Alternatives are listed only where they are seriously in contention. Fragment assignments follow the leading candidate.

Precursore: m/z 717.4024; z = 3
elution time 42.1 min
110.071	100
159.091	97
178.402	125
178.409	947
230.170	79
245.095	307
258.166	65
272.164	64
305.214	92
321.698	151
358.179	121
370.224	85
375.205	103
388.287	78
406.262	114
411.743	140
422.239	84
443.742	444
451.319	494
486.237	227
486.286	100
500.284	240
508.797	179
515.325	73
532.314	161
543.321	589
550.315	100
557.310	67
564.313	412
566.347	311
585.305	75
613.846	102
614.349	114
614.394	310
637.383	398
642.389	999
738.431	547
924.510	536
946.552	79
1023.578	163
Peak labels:
ion	m/z
b3	642.389
b2	543.321
y4	738.431
y5	924.510
y1	451.319
b5++	443.742
b7++	564.313
y3	637.383
y2	566.347
a3	614.394
int PM(ox)	245.095
b6++	500.284
int PM(ox)LQ	486.237
y6	1023.578
b3++	321.698
int PM(ox)L	358.179
b8++ isotope	614.349
b1	406.262
b8++	613.846
imm. H	110.071
imm. W	159.091
tag ion	305.214
b4++	370.224
int PM(ox)LQV	585.305
a2	515.325
b2++	272.164
Suggested sequence: (tmtpro)-THVPM(ox)LQVWTADK(tmtpro)
How sure: 0.99
Next best: none in contention
Mods: a TMTpro tag on the N-terminus, oxidation on M5 and a TMTpro tag on K13 | Molecular formula: C85[13C]14H158N20[15N]4O26S | Calculated monoisotopic mass: 2149.1851 Da | Precursor error: +0.1 ppm | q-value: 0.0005 | Protein: Nuclear cap-binding protein subunit 1 (NCBP1, Q09161) | Protein positions: 209-221 | Measured neutral mass: 2149.185 Da

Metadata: The sample material stems from Homo sapiens. The peptides come from proteins digested with trypsin. Instrument used: Orbitrap Fusion Lumos. Fragmentation used: HCD.